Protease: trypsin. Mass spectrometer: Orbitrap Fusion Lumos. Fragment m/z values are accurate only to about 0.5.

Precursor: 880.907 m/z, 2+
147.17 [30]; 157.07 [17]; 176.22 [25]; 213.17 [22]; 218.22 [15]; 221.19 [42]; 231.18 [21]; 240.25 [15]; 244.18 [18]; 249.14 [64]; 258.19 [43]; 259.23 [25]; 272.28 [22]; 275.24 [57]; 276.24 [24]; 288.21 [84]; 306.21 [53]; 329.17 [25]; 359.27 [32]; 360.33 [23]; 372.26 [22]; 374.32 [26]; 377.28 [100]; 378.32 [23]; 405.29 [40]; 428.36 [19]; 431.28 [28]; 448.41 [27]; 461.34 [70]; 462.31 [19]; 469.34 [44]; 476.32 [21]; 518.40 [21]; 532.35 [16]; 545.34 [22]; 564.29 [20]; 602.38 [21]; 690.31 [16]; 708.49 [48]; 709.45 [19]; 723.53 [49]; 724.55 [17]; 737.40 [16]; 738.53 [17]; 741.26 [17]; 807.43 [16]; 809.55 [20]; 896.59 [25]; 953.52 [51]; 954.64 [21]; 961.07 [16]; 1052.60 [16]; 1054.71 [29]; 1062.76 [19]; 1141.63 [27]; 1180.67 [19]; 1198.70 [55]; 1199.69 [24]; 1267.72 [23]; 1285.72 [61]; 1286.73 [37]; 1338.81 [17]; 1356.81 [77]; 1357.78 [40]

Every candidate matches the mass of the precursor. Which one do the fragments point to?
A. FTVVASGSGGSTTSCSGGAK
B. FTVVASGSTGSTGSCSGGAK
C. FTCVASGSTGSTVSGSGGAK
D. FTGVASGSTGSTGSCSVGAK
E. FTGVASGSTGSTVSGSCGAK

Candidate D. Matched fragment ions of the b and y series: 6 for A, 6 for B, 8 for C, 21 for D and 19 for E.

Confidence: very strong
Assignments: 147.17: y1; 218.22: y2; 221.19: a2; 231.18: b2-H2O; 249.14: b2; 258.19: y3-NH3; 275.24: y3; 288.21: b3-H2O; 306.21: b3; 374.32: y4; 377.28: a4; 405.29: b4; 448.41: a5; 461.34: y5; 462.31: y5 M+1; 476.32: b5; 545.34: b6-H2O; 564.29: y6; 602.38: b7-H2O; 708.49: y8; 709.45: y8 M+1; 807.43: y19^2; 809.55: y9; 896.59: y10; 953.52: y11; 954.64: y11 M+1; 1054.71: y12; 1141.63: y13; 1198.70: y14; 1199.69: y14 M+1; 1285.72: y15; 1286.73: y15 M+1; 1356.81: y16; 1357.78: y16 M+1